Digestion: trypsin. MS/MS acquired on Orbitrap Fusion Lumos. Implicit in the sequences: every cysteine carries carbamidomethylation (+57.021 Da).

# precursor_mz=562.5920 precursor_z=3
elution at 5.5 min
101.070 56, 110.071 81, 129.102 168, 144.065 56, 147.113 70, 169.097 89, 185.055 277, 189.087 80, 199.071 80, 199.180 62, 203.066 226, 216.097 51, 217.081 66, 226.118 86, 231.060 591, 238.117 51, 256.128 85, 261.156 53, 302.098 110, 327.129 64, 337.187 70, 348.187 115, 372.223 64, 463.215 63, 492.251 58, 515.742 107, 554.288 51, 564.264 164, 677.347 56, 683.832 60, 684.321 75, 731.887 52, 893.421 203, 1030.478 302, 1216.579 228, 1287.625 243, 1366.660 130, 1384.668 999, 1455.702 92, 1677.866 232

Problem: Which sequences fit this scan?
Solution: DDAPASVHSEITDSNK
Chance of being right: 0.99
Alternatives: none in contention

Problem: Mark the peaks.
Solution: 110.071: immonium H, 129.102: y1-H2O, 147.113: y1, 169.097: int AP, 189.087: int SE-CO, 199.071: int SE-H2O, 203.066: a2, 217.081: int SE, 231.060: b2, 238.117: int PAS-H2O, 256.128: int PAS, 261.156: y2, 302.098: b3, 348.187: y3, 463.215: y4, 515.742: y9++, 564.264: y5, 677.347: y6, 683.832: y13-H2O++, 684.321: y13-NH3++, 893.421: y8, 1030.478: y9, 1216.579: y11, 1287.625: y12, 1366.660: y13-H2O, 1384.668: y13, 1455.702: y14

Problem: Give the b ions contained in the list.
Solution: b2 and b3.

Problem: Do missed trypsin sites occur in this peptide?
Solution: It has none.